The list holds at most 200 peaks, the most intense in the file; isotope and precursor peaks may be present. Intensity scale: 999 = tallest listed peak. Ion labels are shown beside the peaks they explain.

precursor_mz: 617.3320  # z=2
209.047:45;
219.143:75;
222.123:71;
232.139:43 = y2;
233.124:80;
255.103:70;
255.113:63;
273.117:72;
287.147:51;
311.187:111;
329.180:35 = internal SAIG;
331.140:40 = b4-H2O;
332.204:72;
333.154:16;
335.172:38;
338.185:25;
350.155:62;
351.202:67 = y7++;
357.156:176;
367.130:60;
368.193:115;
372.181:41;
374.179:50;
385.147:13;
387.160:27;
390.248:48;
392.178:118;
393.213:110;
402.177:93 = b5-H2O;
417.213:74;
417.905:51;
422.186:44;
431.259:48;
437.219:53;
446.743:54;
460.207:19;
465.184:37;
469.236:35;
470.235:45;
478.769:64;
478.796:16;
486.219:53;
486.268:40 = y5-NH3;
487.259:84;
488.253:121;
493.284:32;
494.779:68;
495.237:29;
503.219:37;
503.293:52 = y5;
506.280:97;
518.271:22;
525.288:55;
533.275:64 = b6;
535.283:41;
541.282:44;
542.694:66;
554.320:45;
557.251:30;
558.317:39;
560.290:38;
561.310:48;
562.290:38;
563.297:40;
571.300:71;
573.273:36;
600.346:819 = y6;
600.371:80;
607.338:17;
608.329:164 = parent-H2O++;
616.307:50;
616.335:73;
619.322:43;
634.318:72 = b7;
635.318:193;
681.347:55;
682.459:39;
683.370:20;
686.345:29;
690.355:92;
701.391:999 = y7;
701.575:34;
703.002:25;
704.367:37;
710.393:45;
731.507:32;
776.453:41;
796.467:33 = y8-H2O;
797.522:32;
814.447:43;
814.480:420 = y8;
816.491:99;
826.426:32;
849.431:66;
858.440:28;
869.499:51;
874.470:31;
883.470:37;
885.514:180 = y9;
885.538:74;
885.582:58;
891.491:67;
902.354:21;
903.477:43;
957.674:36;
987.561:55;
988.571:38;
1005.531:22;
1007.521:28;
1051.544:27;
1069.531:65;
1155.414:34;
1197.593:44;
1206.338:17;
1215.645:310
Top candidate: GGFSALTPSAIGR
Probability correct: 0.99
Modified residues: none
Formula: C54H88N16O17
Monoisotopic mass: 1232.6513 Da
Mass error: -1.5 ppm
Matched intensity: 36%
Cleavages seen: 6 of 12
Taxon: Caulobacter vibrioides
Residues the ladder does not order: G1-S4, S9-I11, G12-R13

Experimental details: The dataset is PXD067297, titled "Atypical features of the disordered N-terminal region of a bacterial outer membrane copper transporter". This sample is of Caulobacter vibrioides NA1000 origin. Recorded for this sample: strain: NA1000; medium: PYE. The digest was prepared with trypsin. Acquisition was done on timsTOF Pro.